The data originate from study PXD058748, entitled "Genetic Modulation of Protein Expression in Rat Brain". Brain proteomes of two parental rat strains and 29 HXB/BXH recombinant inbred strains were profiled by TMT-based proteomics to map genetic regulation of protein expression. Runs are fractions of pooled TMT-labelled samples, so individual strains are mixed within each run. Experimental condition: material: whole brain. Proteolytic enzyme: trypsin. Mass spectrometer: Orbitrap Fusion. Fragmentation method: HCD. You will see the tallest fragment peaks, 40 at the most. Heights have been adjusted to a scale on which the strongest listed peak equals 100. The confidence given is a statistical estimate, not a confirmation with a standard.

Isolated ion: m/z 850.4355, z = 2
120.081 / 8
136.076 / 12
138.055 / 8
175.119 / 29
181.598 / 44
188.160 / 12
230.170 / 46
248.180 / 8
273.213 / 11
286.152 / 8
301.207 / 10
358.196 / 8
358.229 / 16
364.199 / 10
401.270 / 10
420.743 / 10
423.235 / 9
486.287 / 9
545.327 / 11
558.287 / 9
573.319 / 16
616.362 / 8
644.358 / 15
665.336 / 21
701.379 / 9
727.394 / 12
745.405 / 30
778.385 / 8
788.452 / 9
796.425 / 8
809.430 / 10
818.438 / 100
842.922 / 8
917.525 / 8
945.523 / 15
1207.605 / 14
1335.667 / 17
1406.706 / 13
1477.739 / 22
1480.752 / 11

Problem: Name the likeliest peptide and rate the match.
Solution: (+229.16)-AGAGSATLSM(+15.99)AYAGAR
Confidence: near certain, 99%

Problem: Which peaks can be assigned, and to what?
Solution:
imm Y 136.076
y1 175.119
cleaved tag 230.170
a1 273.213
y3-NH3 286.152
b1 301.207
b2 358.229
a3 401.270
b4 486.287
a5 545.327
b5 573.319
a6 616.362
b6 644.358
b7-H2O 727.394
b7 745.405
y8-CH4SO 778.385
prec-CH4SO++ 818.438
a9 917.525
b9 945.523
y13-CH4SO 1207.605
y15-CH4SO 1335.667